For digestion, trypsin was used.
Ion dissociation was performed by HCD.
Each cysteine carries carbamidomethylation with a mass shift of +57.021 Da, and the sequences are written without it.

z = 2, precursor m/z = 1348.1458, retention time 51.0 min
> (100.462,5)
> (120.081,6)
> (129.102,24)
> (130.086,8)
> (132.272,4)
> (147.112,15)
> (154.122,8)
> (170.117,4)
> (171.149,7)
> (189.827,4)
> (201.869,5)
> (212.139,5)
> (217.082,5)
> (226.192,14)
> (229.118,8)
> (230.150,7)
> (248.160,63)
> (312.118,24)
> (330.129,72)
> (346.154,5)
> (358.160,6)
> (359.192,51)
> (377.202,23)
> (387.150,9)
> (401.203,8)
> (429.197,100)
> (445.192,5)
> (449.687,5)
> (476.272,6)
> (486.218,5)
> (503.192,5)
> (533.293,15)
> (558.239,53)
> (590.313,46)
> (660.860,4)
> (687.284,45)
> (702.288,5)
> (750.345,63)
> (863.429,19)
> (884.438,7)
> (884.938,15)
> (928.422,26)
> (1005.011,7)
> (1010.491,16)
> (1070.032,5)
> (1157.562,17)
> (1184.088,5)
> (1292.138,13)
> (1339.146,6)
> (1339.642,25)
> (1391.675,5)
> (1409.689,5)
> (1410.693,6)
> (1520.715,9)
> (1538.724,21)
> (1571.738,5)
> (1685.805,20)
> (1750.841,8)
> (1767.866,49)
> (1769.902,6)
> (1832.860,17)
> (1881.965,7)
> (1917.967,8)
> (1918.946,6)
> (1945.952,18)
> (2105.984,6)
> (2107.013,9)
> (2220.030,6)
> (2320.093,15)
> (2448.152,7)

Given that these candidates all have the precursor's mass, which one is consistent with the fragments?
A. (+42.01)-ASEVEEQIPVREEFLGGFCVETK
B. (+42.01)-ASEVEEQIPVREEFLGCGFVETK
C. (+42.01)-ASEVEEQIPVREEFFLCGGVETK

The peptide is (+42.01)-ASEVEEQIPVREEFFLCGGVETK (C).

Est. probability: 99%
Fragment matches: 147.112 -> y1, 248.160 -> y2, 377.202 -> y3, 476.272 -> y4, 533.293 -> y5, 590.313 -> y6, 750.345 -> y7, 863.429 -> y8, 1010.491 -> y9, 1157.562 -> y10, 1571.738 -> y13, 1767.866 -> y15, 884.438 -> y15²⁺, 1005.011 -> y17²⁺, 330.129 -> b3, 429.197 -> b4, 558.239 -> b5, 687.284 -> b6, 928.422 -> b8, 1409.689 -> b12, 1538.724 -> b13, 1685.805 -> b14, 1832.860 -> b15, 1945.952 -> b16, 2105.984 -> b17, 2220.030 -> b19, 2448.152 -> b21, 129.102 -> y1-H2O, 130.086 -> y1-NH3, 230.150 -> y2-H2O, 359.192 -> y3-H2O, 1750.841 -> y15-NH3, 312.118 -> b3-H2O, 1391.675 -> b12-H2O, 1520.715 -> b13-H2O, 401.203 -> a4, 1917.967 -> a16, 1339.146 -> prec-H2O²⁺, 1339.642 -> prec-NH3²⁺, 217.082 -> internal SE, 229.118 -> internal EV, 358.160 -> internal EVE, 387.150 -> internal EEQ, 445.192 -> internal SEVE, 486.218 -> internal VEEQ, 120.081 -> immonium F, 884.938 -> y15²⁺ iso1, 1410.693 -> b12 iso1